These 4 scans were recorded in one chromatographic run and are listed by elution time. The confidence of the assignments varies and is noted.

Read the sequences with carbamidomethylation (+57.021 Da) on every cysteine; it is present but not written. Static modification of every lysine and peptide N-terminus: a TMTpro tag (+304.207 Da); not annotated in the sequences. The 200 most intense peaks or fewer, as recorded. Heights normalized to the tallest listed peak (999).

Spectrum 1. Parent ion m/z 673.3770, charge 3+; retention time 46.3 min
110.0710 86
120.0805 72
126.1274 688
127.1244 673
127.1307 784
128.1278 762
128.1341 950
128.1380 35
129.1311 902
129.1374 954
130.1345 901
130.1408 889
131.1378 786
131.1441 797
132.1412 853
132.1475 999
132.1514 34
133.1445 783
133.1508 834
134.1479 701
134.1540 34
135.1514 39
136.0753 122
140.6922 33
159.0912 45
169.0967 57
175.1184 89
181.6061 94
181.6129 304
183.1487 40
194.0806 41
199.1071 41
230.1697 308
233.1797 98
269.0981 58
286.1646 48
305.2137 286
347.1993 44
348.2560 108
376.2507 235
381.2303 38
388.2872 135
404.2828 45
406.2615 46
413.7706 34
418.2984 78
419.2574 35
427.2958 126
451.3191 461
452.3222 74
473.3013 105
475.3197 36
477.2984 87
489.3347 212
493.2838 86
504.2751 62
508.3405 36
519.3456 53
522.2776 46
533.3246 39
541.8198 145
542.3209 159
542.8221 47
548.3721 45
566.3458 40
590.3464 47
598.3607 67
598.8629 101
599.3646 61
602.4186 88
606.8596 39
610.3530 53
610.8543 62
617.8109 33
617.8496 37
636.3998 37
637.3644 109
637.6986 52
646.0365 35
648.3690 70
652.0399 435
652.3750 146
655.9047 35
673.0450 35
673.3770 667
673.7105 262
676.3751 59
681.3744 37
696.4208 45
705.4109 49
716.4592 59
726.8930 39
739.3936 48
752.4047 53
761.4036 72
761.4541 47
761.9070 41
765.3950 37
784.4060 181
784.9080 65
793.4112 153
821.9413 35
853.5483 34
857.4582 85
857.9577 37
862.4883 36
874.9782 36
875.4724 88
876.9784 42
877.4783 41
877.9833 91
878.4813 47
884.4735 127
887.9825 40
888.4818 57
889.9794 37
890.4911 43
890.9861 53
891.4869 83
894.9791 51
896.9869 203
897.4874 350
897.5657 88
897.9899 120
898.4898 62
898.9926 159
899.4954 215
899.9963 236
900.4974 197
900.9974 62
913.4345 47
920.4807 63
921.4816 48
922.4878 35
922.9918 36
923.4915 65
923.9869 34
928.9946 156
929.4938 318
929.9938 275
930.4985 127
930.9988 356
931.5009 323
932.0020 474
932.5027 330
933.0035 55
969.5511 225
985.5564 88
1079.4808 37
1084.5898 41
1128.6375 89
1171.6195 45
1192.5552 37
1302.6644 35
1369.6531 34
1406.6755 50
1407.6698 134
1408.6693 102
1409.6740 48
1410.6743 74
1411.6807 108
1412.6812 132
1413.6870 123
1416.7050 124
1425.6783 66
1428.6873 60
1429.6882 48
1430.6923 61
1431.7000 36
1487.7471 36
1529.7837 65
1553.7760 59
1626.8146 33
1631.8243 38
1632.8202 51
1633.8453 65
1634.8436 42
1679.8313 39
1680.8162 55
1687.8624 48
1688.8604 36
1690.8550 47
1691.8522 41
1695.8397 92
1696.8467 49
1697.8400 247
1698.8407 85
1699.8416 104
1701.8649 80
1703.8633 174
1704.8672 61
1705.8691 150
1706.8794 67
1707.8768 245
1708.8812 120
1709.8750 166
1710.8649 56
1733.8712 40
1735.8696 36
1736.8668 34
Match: ALINMSSLPAQDK plus a sodium ion in place of a proton (+21.982 Da), site not determined
Probability: 0.40
Measured neutral mass: 2017.109 Da
Annotated peaks:
126.1274,reporter
127.1244,reporter
127.1307,reporter
128.1278,reporter
128.1341,reporter
128.1380,reporter
129.1311,reporter
129.1374,reporter
130.1345,reporter
130.1408,reporter
131.1378,reporter
131.1441,reporter
132.1412,reporter
132.1475,reporter
132.1514,reporter
133.1445,reporter
133.1508,reporter
134.1479,reporter
134.1540,reporter
135.1514,reporter
305.2137,tag ion
348.2560,a1
376.2507,b1
451.3191,y1
452.3222,y1 13C
489.3347,b2
602.4186,b3
673.3770,precursor^3
673.7105,precursor^3 13C
716.4592,b4
765.3950,y11^2
821.9413,y12^2
884.4735,y5
1084.5898,y7
1171.6195,y8
1302.6644,y9
1416.7050,y10
1529.7837,y11

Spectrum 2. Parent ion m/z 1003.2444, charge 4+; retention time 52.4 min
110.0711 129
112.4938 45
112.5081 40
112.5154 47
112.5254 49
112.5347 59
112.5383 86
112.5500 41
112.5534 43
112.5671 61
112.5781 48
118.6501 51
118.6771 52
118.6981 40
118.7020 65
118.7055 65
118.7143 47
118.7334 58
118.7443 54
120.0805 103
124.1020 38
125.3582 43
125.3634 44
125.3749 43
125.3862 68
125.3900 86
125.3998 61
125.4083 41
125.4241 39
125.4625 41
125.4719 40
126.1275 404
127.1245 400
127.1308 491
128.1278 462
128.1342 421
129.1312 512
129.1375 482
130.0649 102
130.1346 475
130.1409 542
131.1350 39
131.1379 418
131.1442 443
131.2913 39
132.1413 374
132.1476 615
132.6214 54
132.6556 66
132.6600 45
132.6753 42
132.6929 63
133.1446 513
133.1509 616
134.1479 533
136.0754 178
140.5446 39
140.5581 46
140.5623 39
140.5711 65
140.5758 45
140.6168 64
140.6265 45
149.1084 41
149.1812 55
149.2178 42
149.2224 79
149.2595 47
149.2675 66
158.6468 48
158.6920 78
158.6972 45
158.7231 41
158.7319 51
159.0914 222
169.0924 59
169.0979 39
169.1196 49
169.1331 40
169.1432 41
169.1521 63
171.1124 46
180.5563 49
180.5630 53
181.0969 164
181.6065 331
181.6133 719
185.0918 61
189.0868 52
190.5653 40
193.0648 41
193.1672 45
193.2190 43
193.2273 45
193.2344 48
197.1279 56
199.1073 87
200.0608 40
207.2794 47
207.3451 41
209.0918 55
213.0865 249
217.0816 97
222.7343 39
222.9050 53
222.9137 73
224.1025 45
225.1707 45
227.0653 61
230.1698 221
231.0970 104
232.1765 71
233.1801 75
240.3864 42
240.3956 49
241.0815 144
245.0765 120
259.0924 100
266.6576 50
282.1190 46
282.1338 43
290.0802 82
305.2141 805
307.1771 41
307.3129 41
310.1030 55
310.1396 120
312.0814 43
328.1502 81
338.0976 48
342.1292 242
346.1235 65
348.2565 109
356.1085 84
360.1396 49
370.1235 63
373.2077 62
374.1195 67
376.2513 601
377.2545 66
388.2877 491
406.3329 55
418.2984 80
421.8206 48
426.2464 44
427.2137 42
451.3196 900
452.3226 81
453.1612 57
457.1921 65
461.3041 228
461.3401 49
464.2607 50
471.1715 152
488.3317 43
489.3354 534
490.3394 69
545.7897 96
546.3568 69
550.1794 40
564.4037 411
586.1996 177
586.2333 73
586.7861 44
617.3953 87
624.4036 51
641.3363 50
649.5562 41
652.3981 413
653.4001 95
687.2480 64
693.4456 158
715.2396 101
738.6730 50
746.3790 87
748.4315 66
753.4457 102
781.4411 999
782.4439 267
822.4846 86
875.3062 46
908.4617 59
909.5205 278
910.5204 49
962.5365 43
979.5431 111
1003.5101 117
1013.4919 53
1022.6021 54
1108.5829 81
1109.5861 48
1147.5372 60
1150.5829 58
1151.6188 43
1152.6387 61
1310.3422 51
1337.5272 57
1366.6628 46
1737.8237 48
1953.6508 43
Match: AIYEPTEEECEWKPDEEDEISEELK
Probability: 0.99
Measured neutral mass: 4008.948 Da
Annotated peaks:
126.1275,reporter
127.1245,reporter
127.1308,reporter
128.1278,reporter
128.1342,reporter
129.1312,reporter
129.1375,reporter
130.1346,reporter
130.1409,reporter
131.1350,reporter
131.1379,reporter
131.1442,reporter
132.1413,reporter
132.1476,reporter
133.1446,reporter
133.1509,reporter
134.1479,reporter
136.0754,immonium Y
159.0914,immonium W
305.2141,tag ion
310.1396,EPT-H2O internal
328.1502,EPT internal
342.1292,PDE internal
346.1235,SEE internal
348.2565,a1
356.1085,DEE-H2O internal
360.1396,TEE internal
374.1195,DEE internal
376.2513,b1
377.2545,b1 13C
451.3196,y1
452.3226,y1 13C
457.1921,EPTE internal
461.3401,a2
471.1715,PDEE internal
489.3354,b2
490.3394,b2 13C
564.4037,y2
586.1996,PDEED internal
586.2333,PTEEE internal
624.4036,a3
652.3981,b3
653.4001,b3 13C
693.4456,y3
715.2396,PDEEDE internal
748.4315,EWK internal
753.4457,a4
781.4411,b4
782.4439,b4 13C
822.4846,y4
908.4617,CEWK internal
909.5205,y5
910.5204,y5 13C
979.5431,b6
1022.6021,y6
1108.5829,b7
1109.5861,b7 13C
1366.6628,b9

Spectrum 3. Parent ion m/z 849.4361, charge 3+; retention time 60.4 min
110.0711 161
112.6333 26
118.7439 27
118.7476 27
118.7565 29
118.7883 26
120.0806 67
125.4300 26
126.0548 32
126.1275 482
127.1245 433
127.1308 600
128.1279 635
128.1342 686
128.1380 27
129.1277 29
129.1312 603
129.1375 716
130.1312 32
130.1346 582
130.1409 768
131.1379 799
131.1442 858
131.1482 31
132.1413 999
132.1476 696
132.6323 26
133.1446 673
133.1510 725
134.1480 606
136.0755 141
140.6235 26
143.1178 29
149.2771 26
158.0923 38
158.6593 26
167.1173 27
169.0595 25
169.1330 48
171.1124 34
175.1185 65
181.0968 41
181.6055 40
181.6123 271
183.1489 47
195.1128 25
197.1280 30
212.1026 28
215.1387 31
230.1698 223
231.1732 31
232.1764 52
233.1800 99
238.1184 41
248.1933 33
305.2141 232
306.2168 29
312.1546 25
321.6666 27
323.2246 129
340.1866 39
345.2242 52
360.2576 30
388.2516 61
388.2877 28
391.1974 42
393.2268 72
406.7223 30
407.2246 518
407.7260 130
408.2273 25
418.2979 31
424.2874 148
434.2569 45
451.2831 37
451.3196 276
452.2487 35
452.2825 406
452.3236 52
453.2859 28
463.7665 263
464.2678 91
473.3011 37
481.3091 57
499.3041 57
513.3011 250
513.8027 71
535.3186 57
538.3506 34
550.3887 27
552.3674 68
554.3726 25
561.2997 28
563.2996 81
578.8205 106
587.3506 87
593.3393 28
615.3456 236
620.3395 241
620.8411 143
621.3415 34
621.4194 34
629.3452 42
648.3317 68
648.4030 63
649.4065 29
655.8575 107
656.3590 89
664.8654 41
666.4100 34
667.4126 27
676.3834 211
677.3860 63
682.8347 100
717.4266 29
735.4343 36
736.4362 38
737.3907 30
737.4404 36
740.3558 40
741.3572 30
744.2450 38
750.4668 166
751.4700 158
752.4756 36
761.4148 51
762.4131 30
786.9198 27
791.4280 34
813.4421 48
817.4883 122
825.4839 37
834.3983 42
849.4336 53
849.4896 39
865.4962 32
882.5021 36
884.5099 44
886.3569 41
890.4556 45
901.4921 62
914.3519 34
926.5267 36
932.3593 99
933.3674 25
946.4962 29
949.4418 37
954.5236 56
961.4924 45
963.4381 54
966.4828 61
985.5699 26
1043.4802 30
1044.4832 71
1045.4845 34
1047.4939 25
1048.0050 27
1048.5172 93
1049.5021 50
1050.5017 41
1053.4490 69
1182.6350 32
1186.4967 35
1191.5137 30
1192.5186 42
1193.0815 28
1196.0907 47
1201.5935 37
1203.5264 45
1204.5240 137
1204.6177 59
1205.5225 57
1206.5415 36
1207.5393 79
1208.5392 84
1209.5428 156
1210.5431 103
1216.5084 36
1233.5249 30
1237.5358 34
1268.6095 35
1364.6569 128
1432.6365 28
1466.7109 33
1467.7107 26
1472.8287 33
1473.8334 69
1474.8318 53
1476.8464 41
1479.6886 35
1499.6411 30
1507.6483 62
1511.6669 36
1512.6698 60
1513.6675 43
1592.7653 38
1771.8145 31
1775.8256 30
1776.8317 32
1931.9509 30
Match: FYPLEIDYGQDEEAVK with a sodium ion in place of a proton (+21.982 Da) (unlocalised)
Probability: 0.90
Measured neutral mass: 2545.286 Da
Annotated peaks:
120.0806,immonium F
126.1275,reporter
127.1245,reporter
127.1308,reporter
128.1279,reporter
128.1342,reporter
128.1380,reporter
129.1277,reporter
129.1312,reporter
129.1375,reporter
130.1312,reporter
130.1346,reporter
130.1409,reporter
131.1379,reporter
131.1442,reporter
131.1482,reporter
132.1413,reporter
132.1476,reporter
133.1446,reporter
133.1510,reporter
134.1480,reporter
136.0755,immonium Y
305.2141,tag ion
306.2168,tag ion 13C
340.1866,PLE internal
424.2874,a1
451.3196,y1
452.2825,b1
452.3236,y1 13C
453.2859,b1 13C
550.3887,y2
587.3506,a2
615.3456,b2
621.4194,y3
682.8347,y9^2
750.4668,y4
751.4700,y4 13C
752.4756,y4 13C2
825.4839,b4
849.4336,precursor^3
901.4921,y5
926.5267,a5
954.5236,b5
966.4828,y14^2
1182.6350,b7
1201.5935,y8
1364.6569,y9
1479.6886,y10
1592.7653,y11
1931.9509,y14

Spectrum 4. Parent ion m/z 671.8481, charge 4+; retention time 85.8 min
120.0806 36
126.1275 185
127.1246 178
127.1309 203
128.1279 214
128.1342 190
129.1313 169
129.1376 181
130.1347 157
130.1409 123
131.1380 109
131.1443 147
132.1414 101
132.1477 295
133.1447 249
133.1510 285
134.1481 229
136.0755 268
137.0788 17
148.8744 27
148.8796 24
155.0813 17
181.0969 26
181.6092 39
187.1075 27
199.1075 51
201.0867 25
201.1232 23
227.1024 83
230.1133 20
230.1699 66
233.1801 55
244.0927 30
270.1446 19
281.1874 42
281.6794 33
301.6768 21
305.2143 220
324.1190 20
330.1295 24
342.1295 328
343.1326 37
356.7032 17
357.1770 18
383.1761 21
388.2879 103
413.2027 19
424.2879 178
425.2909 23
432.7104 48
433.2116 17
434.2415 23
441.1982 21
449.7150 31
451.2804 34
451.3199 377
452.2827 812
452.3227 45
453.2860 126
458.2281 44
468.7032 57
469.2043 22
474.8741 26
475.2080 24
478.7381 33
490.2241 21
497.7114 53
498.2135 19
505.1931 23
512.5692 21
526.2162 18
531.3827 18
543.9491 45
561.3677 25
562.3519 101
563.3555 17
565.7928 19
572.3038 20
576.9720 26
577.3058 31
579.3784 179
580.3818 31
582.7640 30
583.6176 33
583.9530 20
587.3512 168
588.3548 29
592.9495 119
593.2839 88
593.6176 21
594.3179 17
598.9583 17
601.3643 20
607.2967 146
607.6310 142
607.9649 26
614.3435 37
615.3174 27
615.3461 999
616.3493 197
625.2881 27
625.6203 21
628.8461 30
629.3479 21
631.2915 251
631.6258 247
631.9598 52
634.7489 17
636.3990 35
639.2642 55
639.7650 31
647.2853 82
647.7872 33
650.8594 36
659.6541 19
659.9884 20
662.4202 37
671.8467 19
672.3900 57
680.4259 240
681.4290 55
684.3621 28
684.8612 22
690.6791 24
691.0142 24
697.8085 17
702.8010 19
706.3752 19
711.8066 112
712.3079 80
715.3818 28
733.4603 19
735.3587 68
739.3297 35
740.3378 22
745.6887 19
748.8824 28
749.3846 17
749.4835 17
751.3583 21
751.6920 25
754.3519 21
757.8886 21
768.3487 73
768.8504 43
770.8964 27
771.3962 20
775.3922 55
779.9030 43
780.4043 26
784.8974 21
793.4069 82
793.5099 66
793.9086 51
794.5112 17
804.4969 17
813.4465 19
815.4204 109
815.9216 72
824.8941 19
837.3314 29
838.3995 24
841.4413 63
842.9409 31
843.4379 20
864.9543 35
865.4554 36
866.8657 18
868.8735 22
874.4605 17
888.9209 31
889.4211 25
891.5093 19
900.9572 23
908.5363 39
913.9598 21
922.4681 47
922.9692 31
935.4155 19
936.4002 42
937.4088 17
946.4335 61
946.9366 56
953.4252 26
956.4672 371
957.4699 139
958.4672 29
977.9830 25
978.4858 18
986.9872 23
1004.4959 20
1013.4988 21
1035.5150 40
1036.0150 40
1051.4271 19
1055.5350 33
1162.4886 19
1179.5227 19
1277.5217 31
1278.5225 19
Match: unidentified
Measured neutral mass: 2683.363 Da

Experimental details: Sample source (organism): Homo sapiens. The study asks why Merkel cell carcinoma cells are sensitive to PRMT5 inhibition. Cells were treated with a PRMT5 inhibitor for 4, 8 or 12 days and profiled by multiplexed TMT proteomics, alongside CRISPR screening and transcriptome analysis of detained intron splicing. Proteolytic enzyme: trypsin. The spectra come from Orbitrap Eclipse, and fragmentation was by HCD.